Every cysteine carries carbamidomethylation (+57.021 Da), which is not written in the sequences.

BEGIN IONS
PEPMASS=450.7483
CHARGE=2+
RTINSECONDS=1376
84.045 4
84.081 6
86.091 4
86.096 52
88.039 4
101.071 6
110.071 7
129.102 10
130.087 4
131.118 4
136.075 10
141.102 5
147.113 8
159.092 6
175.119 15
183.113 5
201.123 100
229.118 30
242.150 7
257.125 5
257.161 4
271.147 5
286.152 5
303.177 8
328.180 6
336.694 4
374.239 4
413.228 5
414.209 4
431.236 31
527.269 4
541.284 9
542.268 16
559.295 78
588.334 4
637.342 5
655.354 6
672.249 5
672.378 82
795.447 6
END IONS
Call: DLLQQQR
Chance of being right: 99%
Molecular formula: C37H65N13O13; Precursor error: -0.5 ppm; Intensity explained: 82%; Bond coverage: 5 of 6; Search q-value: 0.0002; From protein: Myosin F (TGME49_278870, A0A125YRU2); Protein positions: 1447-1453; Neutral mass: 899.482 Da
Peaks accounted for: 84.045 imm. Q-NH3, 86.096 imm. L/I, 88.039 a1+, 101.071 imm. Q, 175.119 y1+, 201.123 a2+, 229.118 b2+, 242.150 int(LQ), 257.125 int(QQ), 286.152 y2-NH3+, 303.177 y2+, 328.180 y5-NH3++, 336.694 y5++, 413.228 y3-H2O+, 414.209 y3-NH3+, 431.236 y3+, 541.284 y4-H2O+, 542.268 y4-NH3+, 559.295 y4+, 655.354 y5-NH3+, 672.378 y5+

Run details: The sample is from Toxoplasma gondii ME49. Experimental condition: strain: ME49; extract: in-gel tryptic digest. Proteolysis was carried out with trypsin. Recorded on Orbitrap Eclipse.